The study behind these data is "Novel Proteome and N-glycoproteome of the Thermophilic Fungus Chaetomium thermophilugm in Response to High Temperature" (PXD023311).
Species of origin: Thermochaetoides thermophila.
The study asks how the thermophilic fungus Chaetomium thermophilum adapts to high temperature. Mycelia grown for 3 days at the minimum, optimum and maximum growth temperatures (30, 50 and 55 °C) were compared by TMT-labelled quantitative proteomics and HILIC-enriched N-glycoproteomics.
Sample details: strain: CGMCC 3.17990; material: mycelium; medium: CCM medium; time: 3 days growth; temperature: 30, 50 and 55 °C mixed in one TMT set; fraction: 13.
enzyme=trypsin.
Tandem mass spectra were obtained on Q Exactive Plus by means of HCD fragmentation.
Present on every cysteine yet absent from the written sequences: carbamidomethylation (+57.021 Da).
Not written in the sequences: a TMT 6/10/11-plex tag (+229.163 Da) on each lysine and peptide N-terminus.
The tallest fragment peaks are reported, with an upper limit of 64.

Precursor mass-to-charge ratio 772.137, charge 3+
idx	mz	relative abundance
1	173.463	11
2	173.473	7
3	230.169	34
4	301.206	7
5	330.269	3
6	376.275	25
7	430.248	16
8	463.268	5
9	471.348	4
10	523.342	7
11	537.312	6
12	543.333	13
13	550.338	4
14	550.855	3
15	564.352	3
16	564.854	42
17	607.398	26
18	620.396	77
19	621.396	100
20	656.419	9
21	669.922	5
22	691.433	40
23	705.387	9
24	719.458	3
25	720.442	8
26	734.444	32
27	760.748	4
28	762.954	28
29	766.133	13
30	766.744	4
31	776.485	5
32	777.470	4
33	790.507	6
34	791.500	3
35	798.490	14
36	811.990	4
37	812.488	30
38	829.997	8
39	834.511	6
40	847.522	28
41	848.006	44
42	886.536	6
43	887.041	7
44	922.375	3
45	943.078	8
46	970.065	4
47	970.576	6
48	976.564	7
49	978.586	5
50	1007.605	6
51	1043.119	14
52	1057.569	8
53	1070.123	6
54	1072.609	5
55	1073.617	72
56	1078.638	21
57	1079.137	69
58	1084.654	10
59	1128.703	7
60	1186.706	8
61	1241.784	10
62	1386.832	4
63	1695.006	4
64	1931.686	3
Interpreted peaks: 376.275 [y1 +K], 523.342 [y2 +F], 620.396 [y3 +P], 691.433 [y4 +A], 790.507 [y5 +V], 847.522 [y6 +G], 976.564 [y7 +E], 1073.617 [y8 +P], 537.312 [y8^2+], 1186.706 [y9 +L], 829.997 [y11^2+ +DK], 886.536 [y12^2+ +L], 943.078 [y13^2+ +L], 1007.605 [y14^2+ +E], 301.206 [b1 +A], 430.248 [b2 +E], 543.333 [b3 +L], 656.419 [b4 +L], 1128.703 [b6 +DK], 564.854 [b6^2+], 1241.784 [b7 +L], 621.396 [b7^2+], 669.922 [b8^2+ +P], 734.444 [b9^2+ +E], 762.954 [b10^2+ +G], 812.488 [b11^2+ +V], 1695.006 [b12 +A], 848.006 [b12^2+], 970.065 [b14^2+ +PF], 766.133 [prec-H2O^3+], 471.348 [internal KL], 230.169 [intact tag], 887.041 [y12^2+ isotope]
Hits: {"AELLDKLPEGVAPFK": 0.99}
Modifications: only the fixed ones
Share of listed intensity explained: 72%
Bonds covered: 13 of 14
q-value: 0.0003
Protein match: 6-phosphogluconolactonase (CTHT_0025400, G0S5Y8)
Measured neutral mass: 2313.389 Da
Order not shown by the fragments: D5-K6